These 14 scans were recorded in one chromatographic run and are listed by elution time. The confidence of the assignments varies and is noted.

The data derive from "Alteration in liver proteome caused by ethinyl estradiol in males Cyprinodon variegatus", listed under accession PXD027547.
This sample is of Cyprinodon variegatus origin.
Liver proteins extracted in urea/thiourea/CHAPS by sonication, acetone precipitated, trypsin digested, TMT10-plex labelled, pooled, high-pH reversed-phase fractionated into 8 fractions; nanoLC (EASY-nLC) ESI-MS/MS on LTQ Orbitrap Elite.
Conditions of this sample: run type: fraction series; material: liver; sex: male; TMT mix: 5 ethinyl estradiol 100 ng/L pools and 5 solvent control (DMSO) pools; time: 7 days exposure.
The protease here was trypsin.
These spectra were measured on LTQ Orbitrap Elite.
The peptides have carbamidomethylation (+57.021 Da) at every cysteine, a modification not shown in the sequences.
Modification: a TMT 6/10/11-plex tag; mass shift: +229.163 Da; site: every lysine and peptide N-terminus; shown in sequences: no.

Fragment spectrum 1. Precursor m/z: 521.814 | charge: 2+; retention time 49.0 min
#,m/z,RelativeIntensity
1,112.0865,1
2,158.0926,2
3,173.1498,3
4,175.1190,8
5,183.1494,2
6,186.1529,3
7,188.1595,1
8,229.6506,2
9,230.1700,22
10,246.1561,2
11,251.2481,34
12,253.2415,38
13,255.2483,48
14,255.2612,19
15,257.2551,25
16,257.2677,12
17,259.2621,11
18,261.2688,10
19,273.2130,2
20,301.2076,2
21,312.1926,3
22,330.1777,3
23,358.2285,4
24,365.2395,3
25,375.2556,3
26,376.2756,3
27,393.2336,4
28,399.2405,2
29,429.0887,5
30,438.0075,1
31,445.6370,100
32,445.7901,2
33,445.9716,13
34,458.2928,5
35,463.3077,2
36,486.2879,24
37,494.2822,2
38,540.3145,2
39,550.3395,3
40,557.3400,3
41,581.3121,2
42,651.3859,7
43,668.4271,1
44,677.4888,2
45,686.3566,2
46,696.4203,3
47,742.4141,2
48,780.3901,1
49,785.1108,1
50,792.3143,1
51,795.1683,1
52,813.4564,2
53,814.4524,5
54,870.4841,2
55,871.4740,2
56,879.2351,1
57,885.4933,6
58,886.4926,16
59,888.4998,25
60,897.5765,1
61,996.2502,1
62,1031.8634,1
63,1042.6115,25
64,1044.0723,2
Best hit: AGQPLTAR (prob. 0.90)
Intensity explained: 15%; Protein's organism: Cyprinodon variegatus; Neutral mass: 1041.613 Da
Fragment annotation: y(1) (175.1190); y(2) (246.1561); y(5) (557.3400); y(7) (742.4141); b(1) (301.2076); b(2) (358.2285); b(3) (486.2879); b(5) (696.4203); y(1)-NH3 (158.0926); y(3)-NH3 (330.1777); y(5)-NH3 (540.3145); a(1) (273.2130); a(3) (458.2928); a(5) (668.4271); R-NH3 immonium (112.0865); cleaved tag (230.1700)

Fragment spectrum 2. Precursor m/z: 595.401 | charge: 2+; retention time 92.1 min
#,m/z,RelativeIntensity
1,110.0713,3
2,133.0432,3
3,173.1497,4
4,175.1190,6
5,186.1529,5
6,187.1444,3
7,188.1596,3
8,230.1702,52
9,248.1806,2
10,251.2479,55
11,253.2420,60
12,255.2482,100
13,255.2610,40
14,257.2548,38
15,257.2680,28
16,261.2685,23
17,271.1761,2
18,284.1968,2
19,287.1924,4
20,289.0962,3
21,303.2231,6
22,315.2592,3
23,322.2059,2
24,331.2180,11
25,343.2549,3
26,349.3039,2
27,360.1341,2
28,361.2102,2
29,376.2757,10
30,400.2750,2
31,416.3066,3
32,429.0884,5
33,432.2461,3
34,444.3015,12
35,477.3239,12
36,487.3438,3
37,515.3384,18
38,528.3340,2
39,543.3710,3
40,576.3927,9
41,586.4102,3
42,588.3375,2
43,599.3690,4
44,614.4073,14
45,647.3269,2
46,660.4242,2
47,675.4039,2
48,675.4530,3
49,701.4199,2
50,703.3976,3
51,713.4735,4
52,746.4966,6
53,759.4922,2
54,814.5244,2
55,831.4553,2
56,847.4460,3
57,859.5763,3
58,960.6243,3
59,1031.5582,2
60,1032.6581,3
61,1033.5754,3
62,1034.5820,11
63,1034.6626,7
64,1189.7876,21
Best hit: TLAVVTK (prob. 0.98)
Intensity explained: 30%; Neutral mass: 1188.787 Da
Fragment annotation: y(1) (376.2757); y(2) (477.3239); y(3) (576.3927); y(4) (675.4530); y(5) (746.4966); y(6) (859.5763); b(1) (331.2180); b(2) (444.3015); b(3) (515.3384); b(4) (614.4073); b(5) (713.4735); b(6) (814.5244); a(1) (303.2231); a(2) (416.3066); a(3) (487.3438); a(4) (586.4102); prec (1189.7876); cleaved tag (230.1702)

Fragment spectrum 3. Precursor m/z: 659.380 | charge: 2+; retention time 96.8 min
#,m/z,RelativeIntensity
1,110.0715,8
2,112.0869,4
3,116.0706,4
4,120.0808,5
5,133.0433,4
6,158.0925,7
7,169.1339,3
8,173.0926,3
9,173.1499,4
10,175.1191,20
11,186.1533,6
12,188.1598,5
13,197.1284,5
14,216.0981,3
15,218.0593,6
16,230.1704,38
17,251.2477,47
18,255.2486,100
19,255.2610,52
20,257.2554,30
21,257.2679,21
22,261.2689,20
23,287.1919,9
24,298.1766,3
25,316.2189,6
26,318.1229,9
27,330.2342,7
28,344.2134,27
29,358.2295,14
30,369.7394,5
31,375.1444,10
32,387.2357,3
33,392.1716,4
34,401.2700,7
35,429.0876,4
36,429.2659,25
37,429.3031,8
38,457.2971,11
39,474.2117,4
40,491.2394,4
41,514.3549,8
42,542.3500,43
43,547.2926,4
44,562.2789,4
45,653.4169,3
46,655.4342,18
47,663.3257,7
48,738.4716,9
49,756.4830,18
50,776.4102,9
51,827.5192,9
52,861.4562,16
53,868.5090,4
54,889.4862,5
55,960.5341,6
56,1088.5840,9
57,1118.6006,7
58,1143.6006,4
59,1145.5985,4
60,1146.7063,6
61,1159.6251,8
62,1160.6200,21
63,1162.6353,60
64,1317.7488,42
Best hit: GAALITAVGCR (prob. 0.99)
Intensity explained: 39%; Neutral mass: 1316.745 Da
Fragment annotation: y(1) (175.1191); y(3) (392.1716); y(4) (491.2394); y(5) (562.2789); y(6) (663.3257); y(7) (776.4102); y(8) (889.4862); y(9) (960.5341); b(1) (287.1919); b(2) (358.2295); b(3) (429.2659); b(4) (542.3500); b(5) (655.4342); b(6) (756.4830); b(7) (827.5192); y(1)-NH3 (158.0925); y(2)-NH3 (318.1229); y(3)-NH3 (375.1444); y(4)-NH3 (474.2117); b(6)-H2O (738.4716); a(2) (330.2342); a(3) (401.2700); a(4) (514.3549); prec (1317.7488); R-NH3 immonium (112.0869); C(cam) immonium (133.0433); cleaved tag (230.1704)

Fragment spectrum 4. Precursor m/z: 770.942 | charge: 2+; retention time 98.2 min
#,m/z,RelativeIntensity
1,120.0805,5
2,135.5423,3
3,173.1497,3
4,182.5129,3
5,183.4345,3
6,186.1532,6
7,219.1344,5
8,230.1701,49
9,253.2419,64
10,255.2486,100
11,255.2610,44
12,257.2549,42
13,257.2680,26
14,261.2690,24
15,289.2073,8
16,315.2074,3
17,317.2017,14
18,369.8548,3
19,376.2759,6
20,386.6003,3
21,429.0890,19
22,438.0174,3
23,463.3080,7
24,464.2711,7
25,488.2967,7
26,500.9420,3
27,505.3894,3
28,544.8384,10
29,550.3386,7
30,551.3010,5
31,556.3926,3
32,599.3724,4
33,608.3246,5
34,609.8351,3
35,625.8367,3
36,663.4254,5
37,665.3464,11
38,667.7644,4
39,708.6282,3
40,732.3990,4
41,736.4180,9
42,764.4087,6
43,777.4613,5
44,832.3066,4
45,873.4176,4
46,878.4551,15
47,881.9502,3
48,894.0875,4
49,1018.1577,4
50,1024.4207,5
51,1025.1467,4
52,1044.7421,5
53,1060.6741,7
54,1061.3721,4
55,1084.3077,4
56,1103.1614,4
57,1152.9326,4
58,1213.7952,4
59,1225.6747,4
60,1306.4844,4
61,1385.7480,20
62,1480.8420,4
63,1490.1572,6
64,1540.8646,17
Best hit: SFSGGVNLSSK (prob. 0.99)
Intensity explained: 27%; Protein's organism: Cyprinodon variegatus; Neutral mass: 1539.869 Da
Fragment annotation: y(1) (376.2759); y(2) (463.3080); y(3) (550.3386); y(4) (663.4254); y(5) (777.4613); b(1) (317.2017); b(2) (464.2711); b(3) (551.3010); b(4) (608.3246); b(5) (665.3464); b(6) (764.4087); b(7) (878.4551); a(1) (289.2073); a(6) (736.4180); prec (1540.8646); F immonium (120.0805); cleaved tag (230.1701)

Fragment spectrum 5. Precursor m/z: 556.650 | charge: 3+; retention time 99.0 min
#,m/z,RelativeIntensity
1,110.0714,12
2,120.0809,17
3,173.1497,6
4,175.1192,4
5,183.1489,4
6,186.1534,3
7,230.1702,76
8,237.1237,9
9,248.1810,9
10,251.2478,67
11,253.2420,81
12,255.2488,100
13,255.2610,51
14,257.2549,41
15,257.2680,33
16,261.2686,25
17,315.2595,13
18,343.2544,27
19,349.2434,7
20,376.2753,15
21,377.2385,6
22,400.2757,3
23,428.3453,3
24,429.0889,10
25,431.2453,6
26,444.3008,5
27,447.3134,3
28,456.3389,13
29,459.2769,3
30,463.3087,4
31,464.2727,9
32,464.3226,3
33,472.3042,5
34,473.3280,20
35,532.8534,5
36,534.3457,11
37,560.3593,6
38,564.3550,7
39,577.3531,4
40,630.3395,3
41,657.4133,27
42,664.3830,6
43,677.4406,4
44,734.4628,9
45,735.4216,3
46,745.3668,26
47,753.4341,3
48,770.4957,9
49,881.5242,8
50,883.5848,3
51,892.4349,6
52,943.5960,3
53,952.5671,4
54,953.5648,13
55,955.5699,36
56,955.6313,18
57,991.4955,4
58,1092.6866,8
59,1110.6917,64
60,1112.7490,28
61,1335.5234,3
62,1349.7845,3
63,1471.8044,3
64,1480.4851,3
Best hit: QTGNDFVITSK (prob. 0.90)
Intensity explained: 16%; Protein's organism: Cyprinodon variegatus; Neutral mass: 1666.928 Da
Fragment annotation: y(1) (376.2753); y(2) (463.3087); y(3) (564.3550); y(4) (677.4406); b(2) (459.2769); b(4) (630.3395); b(5) (745.3668); b(6) (892.4349); b(7) (991.4955); F immonium (120.0809); cleaved tag (230.1702)

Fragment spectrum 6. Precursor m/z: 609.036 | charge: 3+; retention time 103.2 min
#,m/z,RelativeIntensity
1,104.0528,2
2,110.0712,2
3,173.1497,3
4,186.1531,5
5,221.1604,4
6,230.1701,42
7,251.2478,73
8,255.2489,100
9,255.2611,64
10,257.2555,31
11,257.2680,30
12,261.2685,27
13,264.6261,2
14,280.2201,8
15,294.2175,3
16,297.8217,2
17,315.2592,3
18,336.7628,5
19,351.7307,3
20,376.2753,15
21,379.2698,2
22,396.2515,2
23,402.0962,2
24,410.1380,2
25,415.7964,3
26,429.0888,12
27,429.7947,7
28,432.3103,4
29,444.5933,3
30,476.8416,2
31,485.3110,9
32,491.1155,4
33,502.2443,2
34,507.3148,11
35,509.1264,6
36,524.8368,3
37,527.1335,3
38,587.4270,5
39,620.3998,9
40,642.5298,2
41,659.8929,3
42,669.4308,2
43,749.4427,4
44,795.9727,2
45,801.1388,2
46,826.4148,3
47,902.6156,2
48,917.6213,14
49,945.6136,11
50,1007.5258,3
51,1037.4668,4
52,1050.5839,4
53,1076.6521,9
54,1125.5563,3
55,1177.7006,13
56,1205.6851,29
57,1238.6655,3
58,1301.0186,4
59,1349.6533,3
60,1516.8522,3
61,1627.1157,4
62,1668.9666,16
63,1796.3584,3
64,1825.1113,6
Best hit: KLGTSMELMK (prob. 0.99)
Intensity explained: 27%; Protein's organism: Cyprinodon variegatus; Neutral mass: 1824.086 Da
Fragment annotation: y(1) (376.2753); y(2) (507.3148); y(3) (620.3998); y(4) (749.4427); y(9) (1238.6655); b(1) (587.4270); b(1)++ (294.2175); b(3)++ (379.2698); b(4)++ (429.7947); b(5) (945.6136); b(6) (1076.6521); b(7) (1205.6851); b(8)++ (659.8929); a(5) (917.6213); a(7) (1177.7006); M immonium (104.0528); cleaved tag (230.1701)

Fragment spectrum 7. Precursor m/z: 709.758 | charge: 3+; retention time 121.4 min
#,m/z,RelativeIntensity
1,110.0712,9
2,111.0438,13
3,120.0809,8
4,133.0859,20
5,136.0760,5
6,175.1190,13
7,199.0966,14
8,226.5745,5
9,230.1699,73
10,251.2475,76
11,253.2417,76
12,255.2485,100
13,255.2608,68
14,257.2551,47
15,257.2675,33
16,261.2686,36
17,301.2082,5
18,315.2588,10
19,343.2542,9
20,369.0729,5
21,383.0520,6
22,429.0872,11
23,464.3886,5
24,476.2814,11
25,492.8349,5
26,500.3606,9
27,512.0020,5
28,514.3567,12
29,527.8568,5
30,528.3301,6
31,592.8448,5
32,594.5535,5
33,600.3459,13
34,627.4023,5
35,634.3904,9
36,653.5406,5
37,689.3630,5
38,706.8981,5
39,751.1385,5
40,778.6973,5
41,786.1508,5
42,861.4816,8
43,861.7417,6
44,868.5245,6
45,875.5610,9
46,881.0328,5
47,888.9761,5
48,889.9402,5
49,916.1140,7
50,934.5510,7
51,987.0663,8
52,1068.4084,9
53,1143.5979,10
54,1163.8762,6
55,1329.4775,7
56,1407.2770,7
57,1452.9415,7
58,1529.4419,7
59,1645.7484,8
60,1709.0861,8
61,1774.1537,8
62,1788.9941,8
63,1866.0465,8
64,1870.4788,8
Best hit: IANVKPADLGVDLTSR (prob. 0.90)
Intensity explained: 16%; Protein's organism: Cyprinodon variegatus; Neutral mass: 2126.252 Da
Fragment annotation: y(1) (175.1190); y(4) (476.2814); y(11) (1143.5979); b(1) (343.2542); b(3) (528.3301); b(4) (627.4023); b(5)++ (492.8349); b(8)++ (634.3904); a(1) (315.2588); cleaved tag (230.1699)

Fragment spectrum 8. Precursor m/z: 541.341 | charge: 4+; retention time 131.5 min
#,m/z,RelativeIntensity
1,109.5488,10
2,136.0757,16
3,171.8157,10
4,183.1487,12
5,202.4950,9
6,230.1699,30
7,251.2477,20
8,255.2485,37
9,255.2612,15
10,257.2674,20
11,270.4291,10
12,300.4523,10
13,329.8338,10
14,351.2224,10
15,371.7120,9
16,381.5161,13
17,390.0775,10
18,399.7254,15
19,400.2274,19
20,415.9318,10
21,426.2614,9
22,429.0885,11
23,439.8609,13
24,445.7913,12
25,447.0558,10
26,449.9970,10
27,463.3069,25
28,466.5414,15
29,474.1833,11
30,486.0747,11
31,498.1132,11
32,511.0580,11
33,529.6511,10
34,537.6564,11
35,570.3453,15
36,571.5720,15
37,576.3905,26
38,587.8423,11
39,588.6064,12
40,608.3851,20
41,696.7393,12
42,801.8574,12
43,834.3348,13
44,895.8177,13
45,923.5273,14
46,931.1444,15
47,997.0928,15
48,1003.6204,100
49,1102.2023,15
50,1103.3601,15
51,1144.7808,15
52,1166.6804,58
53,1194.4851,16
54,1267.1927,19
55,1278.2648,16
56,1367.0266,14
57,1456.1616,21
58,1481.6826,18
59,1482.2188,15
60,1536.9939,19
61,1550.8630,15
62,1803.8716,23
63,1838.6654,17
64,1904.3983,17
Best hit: DSTIKYPLPLISK (prob. 0.90)
Intensity explained: 24%; Protein's organism: Cyprinodon variegatus; Neutral mass: 2161.335 Da
Fragment annotation: y(2) (463.3069); y(3) (576.3905); b(5) (1003.6204); b(6) (1166.6804); Y immonium (136.0757); cleaved tag (230.1699)

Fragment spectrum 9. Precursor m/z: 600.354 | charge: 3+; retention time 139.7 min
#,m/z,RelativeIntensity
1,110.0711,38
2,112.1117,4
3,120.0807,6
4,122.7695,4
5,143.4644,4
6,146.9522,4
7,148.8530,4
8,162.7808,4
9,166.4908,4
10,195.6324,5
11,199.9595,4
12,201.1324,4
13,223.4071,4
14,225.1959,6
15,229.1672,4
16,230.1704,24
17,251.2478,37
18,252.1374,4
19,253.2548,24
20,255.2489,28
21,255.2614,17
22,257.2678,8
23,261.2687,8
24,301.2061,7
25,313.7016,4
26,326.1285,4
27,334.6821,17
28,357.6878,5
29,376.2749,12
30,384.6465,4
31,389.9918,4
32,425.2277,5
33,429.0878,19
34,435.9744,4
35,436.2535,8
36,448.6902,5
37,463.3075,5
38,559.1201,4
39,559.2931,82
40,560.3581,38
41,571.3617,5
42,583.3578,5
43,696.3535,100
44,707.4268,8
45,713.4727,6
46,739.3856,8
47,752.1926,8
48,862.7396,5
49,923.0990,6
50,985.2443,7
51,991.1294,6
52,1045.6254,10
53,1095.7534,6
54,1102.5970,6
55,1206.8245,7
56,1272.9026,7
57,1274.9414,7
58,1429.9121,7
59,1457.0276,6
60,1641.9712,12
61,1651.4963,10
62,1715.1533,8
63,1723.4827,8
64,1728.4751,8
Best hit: DVDHILGIFPSK (prob. 0.98)
Intensity explained: 42%; Neutral mass: 1798.040 Da
Fragment annotation: y(1) (376.2749); y(2) (463.3075); y(3) (560.3581); y(4) (707.4268); b(3) (559.2931); b(4) (696.3535); H immonium (110.0711); F immonium (120.0807); cleaved tag (230.1704)

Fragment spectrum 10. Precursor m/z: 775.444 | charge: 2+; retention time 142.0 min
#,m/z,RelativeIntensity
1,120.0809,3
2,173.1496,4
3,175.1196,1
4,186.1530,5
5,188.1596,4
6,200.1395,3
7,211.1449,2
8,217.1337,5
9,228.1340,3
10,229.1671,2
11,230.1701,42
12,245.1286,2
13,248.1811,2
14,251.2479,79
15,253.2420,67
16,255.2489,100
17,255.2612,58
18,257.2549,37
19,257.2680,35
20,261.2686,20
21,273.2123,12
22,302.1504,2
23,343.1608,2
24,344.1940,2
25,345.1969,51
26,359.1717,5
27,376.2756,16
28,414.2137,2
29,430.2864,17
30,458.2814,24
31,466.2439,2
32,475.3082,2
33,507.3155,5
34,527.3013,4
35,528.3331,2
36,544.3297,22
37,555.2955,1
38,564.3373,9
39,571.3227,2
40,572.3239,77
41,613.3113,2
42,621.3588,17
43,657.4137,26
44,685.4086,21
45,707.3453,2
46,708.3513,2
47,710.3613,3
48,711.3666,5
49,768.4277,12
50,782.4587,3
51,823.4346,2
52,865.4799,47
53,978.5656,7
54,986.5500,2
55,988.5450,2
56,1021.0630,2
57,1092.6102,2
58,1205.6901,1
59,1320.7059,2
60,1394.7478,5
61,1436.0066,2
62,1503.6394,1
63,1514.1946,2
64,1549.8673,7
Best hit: DLNLPFGGMK (prob. 0.99)
Intensity explained: 45%; Protein's organism: Cyprinodon variegatus; Neutral mass: 1548.873 Da
Fragment annotation: y(1) (376.2756); y(2) (507.3155); y(3) (564.3373); y(4) (621.3588); y(5) (768.4277); y(6) (865.4799); y(7) (978.5656); y(8) (1092.6102); y(9) (1205.6901); b(1) (345.1969); b(2) (458.2814); b(3) (572.3239); b(4) (685.4086); b(5) (782.4587); b(7) (986.5500); b(3)-NH3 (555.2955); a(2) (430.2864); a(3) (544.3297); a(4) (657.4137); internal PFG (302.1504); internal PFGG (359.1717); F immonium (120.0809); cleaved tag (230.1701)

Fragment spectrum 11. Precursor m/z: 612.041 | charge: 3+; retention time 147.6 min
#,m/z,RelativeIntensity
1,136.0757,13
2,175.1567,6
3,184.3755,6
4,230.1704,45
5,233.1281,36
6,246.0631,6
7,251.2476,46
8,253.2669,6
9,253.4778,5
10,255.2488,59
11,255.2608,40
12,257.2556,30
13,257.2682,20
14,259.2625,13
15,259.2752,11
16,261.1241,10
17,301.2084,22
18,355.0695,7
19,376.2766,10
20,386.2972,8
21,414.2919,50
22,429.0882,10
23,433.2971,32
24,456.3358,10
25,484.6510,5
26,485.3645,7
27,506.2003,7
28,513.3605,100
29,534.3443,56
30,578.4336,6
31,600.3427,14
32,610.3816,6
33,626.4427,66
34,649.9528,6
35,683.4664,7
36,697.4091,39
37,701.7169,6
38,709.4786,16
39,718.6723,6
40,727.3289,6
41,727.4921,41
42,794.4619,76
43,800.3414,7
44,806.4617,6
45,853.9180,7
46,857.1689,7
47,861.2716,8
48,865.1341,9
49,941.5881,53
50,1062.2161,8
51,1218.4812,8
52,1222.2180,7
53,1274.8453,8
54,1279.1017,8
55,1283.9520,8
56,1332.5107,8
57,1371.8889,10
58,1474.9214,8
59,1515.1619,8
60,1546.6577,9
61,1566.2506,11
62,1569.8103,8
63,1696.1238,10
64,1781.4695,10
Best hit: ALVLTVDVPYTGK (prob. 0.99)
Intensity explained: 57%; Neutral mass: 1833.101 Da
Fragment annotation: y(1) (376.2766); y(2) (433.2971); y(3) (534.3443); y(4) (697.4091); y(5) (794.4619); b(1) (301.2084); b(2) (414.2919); b(3) (513.3605); b(4) (626.4427); b(5) (727.4921); b(7) (941.5881); b(5)-H2O (709.4786); a(2) (386.2972); a(3) (485.3645); internal PY-CO (233.1281); internal PY (261.1241); Y immonium (136.0757); cleaved tag (230.1704)

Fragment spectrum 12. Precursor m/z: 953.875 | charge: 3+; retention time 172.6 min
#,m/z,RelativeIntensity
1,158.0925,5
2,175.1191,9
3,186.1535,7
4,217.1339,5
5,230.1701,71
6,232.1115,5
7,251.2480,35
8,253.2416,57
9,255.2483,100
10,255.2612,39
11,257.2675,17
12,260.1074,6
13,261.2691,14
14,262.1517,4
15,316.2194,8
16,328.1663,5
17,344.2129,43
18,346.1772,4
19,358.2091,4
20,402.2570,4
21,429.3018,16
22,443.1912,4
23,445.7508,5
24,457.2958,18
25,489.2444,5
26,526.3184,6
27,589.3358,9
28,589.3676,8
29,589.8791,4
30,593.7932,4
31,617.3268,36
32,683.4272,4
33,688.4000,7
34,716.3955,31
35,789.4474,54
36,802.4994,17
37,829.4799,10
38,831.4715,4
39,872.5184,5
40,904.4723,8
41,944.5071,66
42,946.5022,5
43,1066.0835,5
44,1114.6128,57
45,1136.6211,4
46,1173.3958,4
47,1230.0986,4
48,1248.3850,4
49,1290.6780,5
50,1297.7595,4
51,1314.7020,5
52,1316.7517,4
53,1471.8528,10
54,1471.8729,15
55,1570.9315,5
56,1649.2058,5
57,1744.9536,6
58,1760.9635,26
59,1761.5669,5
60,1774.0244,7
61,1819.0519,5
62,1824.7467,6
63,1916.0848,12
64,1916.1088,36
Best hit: NICVIDPFTVKPLDAETILSR (prob. 0.99)
Intensity explained: 56%; Neutral mass: 2858.603 Da
Fragment annotation: y(1) (175.1191); y(2) (262.1517); y(5) (589.3676); y(7) (789.4474); y(8) (904.4723); y(10) (1114.6128); y(11) (1471.8729); y(12) (1570.9315); y(14) (1819.0519); y(15) (1916.1088); b(1) (344.2129); b(2) (457.2958); b(3) (617.3268); b(4) (716.3955); b(5) (829.4799); b(6) (944.5071); y(1)-NH3 (158.0925); y(3)-NH3 (358.2091); a(1) (316.2194); a(2) (429.3018); a(3) (589.3358); a(4) (688.4000); internal CV-CO (232.1115); internal CV (260.1074); internal PFT-H2O (328.1663); internal PFT (346.1772); internal KPLD (683.4272); internal PFTVK (802.4994); cleaved tag (230.1701)

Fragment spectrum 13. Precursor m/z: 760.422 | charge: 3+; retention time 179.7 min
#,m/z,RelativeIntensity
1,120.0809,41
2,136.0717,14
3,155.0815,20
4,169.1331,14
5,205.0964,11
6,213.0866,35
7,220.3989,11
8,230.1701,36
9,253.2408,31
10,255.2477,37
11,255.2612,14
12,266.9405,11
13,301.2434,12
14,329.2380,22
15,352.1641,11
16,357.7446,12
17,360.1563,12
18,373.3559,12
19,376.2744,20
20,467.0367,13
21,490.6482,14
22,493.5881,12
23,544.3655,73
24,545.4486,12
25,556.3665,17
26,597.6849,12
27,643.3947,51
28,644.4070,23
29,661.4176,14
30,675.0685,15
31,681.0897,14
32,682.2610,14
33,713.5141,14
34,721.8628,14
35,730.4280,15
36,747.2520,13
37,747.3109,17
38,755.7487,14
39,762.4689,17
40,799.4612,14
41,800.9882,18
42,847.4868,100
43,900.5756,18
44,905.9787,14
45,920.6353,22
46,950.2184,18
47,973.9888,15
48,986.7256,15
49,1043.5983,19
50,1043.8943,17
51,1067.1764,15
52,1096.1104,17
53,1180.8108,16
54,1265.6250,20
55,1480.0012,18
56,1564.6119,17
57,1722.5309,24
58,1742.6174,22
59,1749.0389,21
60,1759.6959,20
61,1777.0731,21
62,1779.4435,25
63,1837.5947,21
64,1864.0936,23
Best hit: VLNSFGPVPDFFGEPAK (prob. 0.99)
Intensity explained: 33%; Protein's organism: Cyprinodon variegatus; Neutral mass: 2278.244 Da
Fragment annotation: y(1) (376.2744); y(3) (544.3655); y(5) (730.4280); b(1) (329.2380); b(3) (556.3665); b(4) (643.3947); b(6) (847.4868); b(8) (1043.5983); a(1) (301.2434); internal FFG (352.1641); internal PDF (360.1563); F immonium (120.0809); cleaved tag (230.1701)

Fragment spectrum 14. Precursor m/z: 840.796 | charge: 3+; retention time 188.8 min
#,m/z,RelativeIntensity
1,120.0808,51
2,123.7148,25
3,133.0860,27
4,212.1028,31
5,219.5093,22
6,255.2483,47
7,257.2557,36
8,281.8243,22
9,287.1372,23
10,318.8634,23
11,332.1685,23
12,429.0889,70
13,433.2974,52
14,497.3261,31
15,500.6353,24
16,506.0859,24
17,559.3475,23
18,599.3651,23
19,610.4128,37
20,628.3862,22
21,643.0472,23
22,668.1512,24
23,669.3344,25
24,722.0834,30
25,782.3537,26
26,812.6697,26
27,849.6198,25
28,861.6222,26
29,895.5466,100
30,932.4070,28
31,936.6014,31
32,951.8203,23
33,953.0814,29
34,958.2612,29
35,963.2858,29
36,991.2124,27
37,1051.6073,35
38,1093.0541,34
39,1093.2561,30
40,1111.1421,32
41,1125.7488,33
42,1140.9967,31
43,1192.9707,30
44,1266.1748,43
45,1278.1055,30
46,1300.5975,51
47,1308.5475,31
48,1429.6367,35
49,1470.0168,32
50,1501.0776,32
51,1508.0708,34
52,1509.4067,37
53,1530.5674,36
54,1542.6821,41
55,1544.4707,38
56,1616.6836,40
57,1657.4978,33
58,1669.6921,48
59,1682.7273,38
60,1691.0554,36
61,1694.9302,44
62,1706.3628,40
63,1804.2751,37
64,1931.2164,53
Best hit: PGILLGDVFPNFEADTTAGK (prob. 0.60)
Neutral mass: 2519.366 Da
Fragment annotation: y(2) (433.2974); b(3) (497.3261); b(4) (610.4128); b(7) (895.5466); F immonium (120.0808)